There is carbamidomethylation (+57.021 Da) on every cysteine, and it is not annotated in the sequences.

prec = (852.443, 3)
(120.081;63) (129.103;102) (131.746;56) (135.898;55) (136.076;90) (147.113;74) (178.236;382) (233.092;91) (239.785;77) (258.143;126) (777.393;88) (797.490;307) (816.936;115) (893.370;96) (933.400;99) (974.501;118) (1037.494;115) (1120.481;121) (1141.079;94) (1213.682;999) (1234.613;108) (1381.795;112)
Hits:
  VRESVLIISTDPAHNISDAFDQK (90%)
Mods: none; Calculated mass: 2554.3027 Da; Explained intensity: 57%; Backbone bonds with an ion: 6 of 22
Identified fragments: imm(F) = 120.08; y1-H2O+ = 129.10; y1+ = 147.11; y2-NH3+ = 258.14; b7+ = 797.49; b15++ = 816.94; y9+ = 1037.49; b21++ = 1141.08; b11+ = 1213.68

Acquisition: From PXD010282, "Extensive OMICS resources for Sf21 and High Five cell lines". Organisms in this study: Spodoptera frugiperda and Trichoplusia ni. Experimental condition: strain: High Five; material: cells; extract: tryptic peptides, high pH reversed-phase prefractionated; method: MaxQuant Andromeda peak list, HCD FTMS. The peptides result from digestion with trypsin. Fragment m/z values are singly charged equivalents where a charge could be assigned, and as recorded otherwise.